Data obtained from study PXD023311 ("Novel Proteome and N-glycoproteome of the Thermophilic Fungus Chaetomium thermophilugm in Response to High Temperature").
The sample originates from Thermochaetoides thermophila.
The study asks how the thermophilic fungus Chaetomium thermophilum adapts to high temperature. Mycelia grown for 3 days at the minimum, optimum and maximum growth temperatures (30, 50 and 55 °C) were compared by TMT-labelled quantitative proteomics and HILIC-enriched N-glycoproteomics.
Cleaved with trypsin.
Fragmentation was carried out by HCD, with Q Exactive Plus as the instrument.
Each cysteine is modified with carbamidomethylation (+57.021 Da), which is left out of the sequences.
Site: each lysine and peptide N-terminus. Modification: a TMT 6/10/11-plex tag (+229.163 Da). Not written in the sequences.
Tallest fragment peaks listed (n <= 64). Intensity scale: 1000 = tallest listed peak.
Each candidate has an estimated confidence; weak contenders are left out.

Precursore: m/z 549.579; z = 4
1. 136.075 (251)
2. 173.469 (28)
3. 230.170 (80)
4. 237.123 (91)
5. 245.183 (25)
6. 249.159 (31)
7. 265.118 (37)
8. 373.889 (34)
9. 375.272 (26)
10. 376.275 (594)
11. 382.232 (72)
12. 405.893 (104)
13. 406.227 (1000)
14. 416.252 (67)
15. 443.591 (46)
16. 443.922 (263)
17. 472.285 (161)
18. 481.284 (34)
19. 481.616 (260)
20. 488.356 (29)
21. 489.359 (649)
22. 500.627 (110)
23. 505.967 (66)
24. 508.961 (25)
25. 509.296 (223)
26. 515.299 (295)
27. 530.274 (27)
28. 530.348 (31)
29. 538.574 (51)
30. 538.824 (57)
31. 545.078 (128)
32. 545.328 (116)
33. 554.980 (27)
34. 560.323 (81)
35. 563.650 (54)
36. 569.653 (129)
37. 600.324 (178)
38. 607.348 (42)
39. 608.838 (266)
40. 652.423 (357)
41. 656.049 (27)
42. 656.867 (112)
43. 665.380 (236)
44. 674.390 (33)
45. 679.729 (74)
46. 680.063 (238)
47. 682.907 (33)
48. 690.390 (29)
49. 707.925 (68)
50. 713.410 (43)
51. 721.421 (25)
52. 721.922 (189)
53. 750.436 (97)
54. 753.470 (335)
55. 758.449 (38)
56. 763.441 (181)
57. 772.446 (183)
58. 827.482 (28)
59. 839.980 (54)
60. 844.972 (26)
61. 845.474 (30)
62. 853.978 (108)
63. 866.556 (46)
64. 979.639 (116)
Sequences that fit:
1. EKDRNDLITYLK	near certain, 99%
Mods: only the fixed ones; Calculated monoisotopic mass: 2194.2930 Da; Backbone bonds with an ion: 7 of 11; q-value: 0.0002; From protein: Cytochrome c (CTHT_0002850, G0RZG2); Organism: Chaetomium thermophilum; Measured neutral mass: 2194.287 Da
Peaks accounted for: b6^3 at 406.227, y2 at 489.359, y1 at 376.275, y3 at 652.423, y4 at 753.470, b9^3 at 515.299, b6^2 at 608.838, b7^3 at 443.922, b8^3 at 481.616, imm Y at 136.075, b7^2 at 665.380, b8^2 at 721.922, b9^2 at 772.446, b9-18^2 at 763.441, b6-17^2 at 600.324, b10^3 at 569.653, precursor-18^4 at 545.078, y6 at 979.639, precursor-17^4 at 545.328, b7-17^2 at 656.867, b10^2 at 853.978, internal TY-28 at 237.123, intact tag at 230.170, b3^2 at 416.252, y5 at 866.556, b8-17^2 at 713.410, b11^3 at 607.348, internal TY at 265.118, y9-17^2 at 674.390, y9^2 at 682.907, b10-18^2 isotope at 845.474, b10-18^2 at 844.972, y2^2 at 245.183